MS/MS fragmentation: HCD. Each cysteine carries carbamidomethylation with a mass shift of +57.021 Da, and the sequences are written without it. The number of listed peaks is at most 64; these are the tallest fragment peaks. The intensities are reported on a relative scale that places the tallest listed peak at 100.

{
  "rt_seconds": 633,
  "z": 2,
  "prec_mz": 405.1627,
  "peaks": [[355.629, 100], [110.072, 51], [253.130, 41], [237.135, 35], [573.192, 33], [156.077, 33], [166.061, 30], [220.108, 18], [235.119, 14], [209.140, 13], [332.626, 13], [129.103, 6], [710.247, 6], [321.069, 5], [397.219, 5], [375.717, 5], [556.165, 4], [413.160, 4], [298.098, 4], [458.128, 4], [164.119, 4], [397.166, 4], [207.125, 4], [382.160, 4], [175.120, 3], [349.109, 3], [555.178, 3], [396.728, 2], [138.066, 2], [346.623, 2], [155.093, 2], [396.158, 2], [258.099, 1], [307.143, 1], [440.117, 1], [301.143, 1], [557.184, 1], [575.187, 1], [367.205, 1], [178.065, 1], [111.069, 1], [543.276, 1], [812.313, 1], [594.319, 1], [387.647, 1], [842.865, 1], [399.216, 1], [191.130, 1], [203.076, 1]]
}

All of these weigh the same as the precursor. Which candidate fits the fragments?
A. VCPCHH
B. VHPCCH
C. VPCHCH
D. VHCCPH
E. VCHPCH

Pick D, VHCCPH.

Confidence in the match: 0.99
Fragment ions: {"156.08": "y1", "253.13": "y2", "413.16": "y3", "573.19": "y4", "710.25": "y5", "355.63": "y5^2", "237.14": "b2", "397.17": "b3", "138.07": "y1-18", "235.12": "y2-18", "555.18": "y4-18", "209.14": "a2", "396.16": "p-18^2", "298.10": "internal-HC", "321.07": "internal-CC", "458.13": "internal-HCC", "110.07": "immonium H"}